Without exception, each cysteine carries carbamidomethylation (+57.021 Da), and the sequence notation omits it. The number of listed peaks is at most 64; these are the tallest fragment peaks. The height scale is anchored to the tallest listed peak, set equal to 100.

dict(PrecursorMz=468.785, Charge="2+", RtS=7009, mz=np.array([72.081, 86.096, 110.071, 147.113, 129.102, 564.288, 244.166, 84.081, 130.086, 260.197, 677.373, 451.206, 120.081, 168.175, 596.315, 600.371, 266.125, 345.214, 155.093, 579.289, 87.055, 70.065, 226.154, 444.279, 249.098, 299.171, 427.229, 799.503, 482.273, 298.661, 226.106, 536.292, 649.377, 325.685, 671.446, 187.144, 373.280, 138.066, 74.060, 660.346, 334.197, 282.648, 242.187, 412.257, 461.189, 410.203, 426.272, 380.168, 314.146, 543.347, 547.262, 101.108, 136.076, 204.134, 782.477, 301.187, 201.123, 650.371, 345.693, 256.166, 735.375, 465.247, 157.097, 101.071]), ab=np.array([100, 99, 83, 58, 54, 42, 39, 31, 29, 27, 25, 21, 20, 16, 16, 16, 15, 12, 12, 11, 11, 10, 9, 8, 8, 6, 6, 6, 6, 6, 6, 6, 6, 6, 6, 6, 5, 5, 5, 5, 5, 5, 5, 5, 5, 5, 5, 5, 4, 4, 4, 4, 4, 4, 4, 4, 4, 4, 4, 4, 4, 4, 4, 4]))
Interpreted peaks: [(86.096, "immonium L/I"), (110.071, "immonium H"), (147.113, "y1"), (129.102, "y1-H2O"), (564.288, "b5"), (84.081, "immonium K-NH3"), (130.086, "y1-NH3"), (260.197, "y2"), (677.373, "b6"), (451.206, "b4"), (266.125, "b2"), (87.055, "immonium N"), (249.098, "b2-NH3"), (299.171, "int NAL"), (427.229, "int QNAL"), (799.503, "y7"), (226.106, "b4²⁺"), (536.292, "a5"), (649.377, "a6"), (671.446, "y6"), (373.280, "y3"), (660.346, "b6-NH3"), (282.648, "b5²⁺"), (242.187, "y2-H2O"), (412.257, "int NALI"), (380.168, "b3"), (314.146, "int QNA"), (547.262, "b5-NH3"), (101.108, "immonium K"), (782.477, "y7-NH3"), (101.071, "immonium Q")]
ID: HQNALILK
Posterior probability: 0.50
Next best: HQNALIIK - 0.50
Neutral mass: 935.555 Da

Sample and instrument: Experimental condition: organism: Helicobacter pylori. Protease: trypsin.